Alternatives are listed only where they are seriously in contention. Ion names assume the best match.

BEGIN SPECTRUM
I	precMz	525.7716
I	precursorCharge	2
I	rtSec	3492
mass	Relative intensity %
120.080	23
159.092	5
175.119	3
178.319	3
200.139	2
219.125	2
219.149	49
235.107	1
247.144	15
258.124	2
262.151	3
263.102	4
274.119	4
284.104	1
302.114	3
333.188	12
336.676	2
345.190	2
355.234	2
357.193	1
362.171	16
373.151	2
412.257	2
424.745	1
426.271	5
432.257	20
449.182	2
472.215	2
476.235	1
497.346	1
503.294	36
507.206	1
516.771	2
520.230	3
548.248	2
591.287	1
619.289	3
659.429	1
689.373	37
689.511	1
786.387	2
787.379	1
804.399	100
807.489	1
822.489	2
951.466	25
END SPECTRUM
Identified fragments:
175.12: y1
262.15: y2
333.19: y3
432.26: y4
503.29: y5
689.37: y6
345.19: y6^2+
804.40: y7
951.47: y8
476.24: y8^2+
247.14: b2
362.17: b3
548.25: b4
619.29: b5
336.68: y6-17^2+
786.39: y7-18
787.38: y7-17
219.15: a2
516.77: prec-18^2+
235.11: int FD-28
258.12: int WA
263.10: int FD
274.12: int DW-28
302.11: int DW
357.19: int WAV
373.15: int DWA
449.18: int FDW
120.08: F immonium
159.09: W immonium
Matches:
1. VFDWAVASR, 99%
Modifications: none
Elemental formula: C49H71N13O13
Matched intensity: 92%
Cleavages seen: 8 of 8
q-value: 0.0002

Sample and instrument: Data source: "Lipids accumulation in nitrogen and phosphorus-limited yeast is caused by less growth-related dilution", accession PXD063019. Species in the dataset: Yarrowia lipolytica and Rhodotorula toruloides. Sample details: strain: IFO0880; material: cells; method: label-free data-dependent acquisition, Orbitrap Fusion Lumos. The protein sample was treated with trypsin for digestion. MS/MS fragmentation: HCD.